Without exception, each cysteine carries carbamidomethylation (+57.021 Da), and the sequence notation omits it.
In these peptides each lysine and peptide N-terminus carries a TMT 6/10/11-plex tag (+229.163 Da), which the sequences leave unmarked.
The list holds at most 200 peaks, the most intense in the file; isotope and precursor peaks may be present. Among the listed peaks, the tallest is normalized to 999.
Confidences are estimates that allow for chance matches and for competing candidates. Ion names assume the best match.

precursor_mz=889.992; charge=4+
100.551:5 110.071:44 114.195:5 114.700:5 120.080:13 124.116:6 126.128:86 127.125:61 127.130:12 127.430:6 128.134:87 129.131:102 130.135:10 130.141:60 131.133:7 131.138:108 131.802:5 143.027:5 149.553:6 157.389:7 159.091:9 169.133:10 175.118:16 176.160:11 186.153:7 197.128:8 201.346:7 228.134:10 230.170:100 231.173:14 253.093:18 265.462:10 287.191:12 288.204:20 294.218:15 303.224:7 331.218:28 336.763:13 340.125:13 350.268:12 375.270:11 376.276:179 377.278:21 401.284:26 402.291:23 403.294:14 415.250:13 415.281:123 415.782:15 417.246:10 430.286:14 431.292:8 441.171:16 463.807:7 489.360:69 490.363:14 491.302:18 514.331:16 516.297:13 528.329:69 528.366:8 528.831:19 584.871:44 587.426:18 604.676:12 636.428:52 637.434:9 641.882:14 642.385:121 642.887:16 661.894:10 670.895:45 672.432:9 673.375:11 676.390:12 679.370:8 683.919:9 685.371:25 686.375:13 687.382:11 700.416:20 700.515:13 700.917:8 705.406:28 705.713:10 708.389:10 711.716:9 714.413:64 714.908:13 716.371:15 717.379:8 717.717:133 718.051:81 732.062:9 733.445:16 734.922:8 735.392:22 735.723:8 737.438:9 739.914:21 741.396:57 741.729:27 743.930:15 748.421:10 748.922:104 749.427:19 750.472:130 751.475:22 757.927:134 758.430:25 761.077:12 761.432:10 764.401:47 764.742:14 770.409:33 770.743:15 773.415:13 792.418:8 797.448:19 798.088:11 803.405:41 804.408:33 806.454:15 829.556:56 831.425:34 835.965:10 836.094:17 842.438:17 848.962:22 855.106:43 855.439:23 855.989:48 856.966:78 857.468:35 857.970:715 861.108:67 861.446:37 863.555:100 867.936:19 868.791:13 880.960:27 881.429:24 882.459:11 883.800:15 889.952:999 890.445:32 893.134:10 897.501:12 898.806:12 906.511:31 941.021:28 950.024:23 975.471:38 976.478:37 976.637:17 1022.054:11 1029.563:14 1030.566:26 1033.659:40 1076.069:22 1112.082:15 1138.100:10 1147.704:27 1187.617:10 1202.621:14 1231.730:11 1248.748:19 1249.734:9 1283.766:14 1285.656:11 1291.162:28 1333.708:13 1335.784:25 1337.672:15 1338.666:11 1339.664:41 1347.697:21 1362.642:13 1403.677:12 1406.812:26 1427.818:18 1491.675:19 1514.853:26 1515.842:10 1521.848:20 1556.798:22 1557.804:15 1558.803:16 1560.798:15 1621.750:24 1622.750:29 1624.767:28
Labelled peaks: y_1 = 376.276 | y_2 = 489.360 | y_3 = 636.428 | y_4 = 750.472 | y_5 = 863.555 | y_6 = 976.637 | y_7 = 1033.659 | y_8 = 1147.704 | y_9 = 1248.748 | y_10 = 1335.784 | y_11 = 1406.812 | y_12 = 1521.848 | y_12(2+) = 761.432 | y_17(2+) = 1022.054 | b_1 = 587.426 | b_1(2+) = 294.218 | b_2 = 700.515 | b_3 = 829.556 | b_3(2+) = 415.281 | b_4(2+) = 463.807 | b_5(2+) = 528.329 | b_6(2+) = 584.871 | b_7 = 1283.766 | b_7(2+) = 642.385 | b_8(2+) = 670.895 | b_9 = 1427.818 | b_9(2+) = 714.413 | b_10 = 1514.853 | b_10(2+) = 757.927 | b_11(2+) = 806.454 | b_12(2+) = 855.989 | b_13(2+) = 906.511 | b_14(2+) = 950.024 | b_15(3+) = 679.370 | b_16(2+) = 1076.069 | b_16(3+) = 717.717 | b_17(3+) = 741.396 | b_18(3+) = 770.409 | b_21(2+) = 1291.162 | b_21(3+) = 861.108 | b_22(2+) = 1347.697 | b_22(3+) = 898.806 | y_4-NH3 = 733.445 | y_9-NH3 = 1231.730 | b_8-H2O(2+) = 661.894 | b_9-H2O(2+) = 705.406 | b_10-H2O(2+) = 748.922 | b_11-H2O(2+) = 797.448 | b_13-H2O(2+) = 897.501 | b_14-H2O(2+) = 941.021 | internal PV-CO = 169.133 | internal PV = 197.128 | internal IN = 228.134 | internal HD = 253.093 | internal SHD = 340.125 | internal TSHD = 441.171 | immonium H = 110.071 | immonium F = 120.080 | intact tag = 230.170 | tag reporter = 126.128 | tag reporter = 127.125 | tag reporter = 127.130 | tag reporter = 128.134 | tag reporter = 129.131 | tag reporter = 130.135 | tag reporter = 130.141 | tag reporter = 131.133 | tag reporter = 131.138 | intact tag isotope = 231.173 | y_1 isotope = 377.278 | b_3(2+) isotope = 415.782 | y_2 isotope = 490.363 | b_5(2+) isotope = 528.831 | y_3 isotope = 637.434 | b_7(2+) isotope = 642.887 | b_9(2+) isotope = 714.908 | b_16(3+) isotope = 718.051 | b_17(3+) isotope = 741.729 | b_10-H2O(2+) isotope = 749.427 | y_4 isotope = 751.475 | b_10(2+) isotope = 758.430 | b_18(3+) isotope = 770.743 | b_21(3+) isotope = 861.446
Rank 1: KIEPELDGSSPVTSHDASTNGLINFIK, 0.99
Mods: only the fixed ones | Elemental formula: C149[13C]12H261N36[15N]3O50 | Explained intensity: 49% | Bonds covered: 26 of 26 | Protein match: Glucose-6-phosphate isomerase (GPI, A0ABI7XMM7) | Residues: 604-630 | Protein's organism: Felis catus

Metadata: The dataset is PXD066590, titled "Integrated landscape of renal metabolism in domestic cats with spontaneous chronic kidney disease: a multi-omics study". Organism of origin: Felis catus. Sample details: material: kidney medulla. enzyme=trypsin. Spectra were acquired on Orbitrap Fusion Lumos.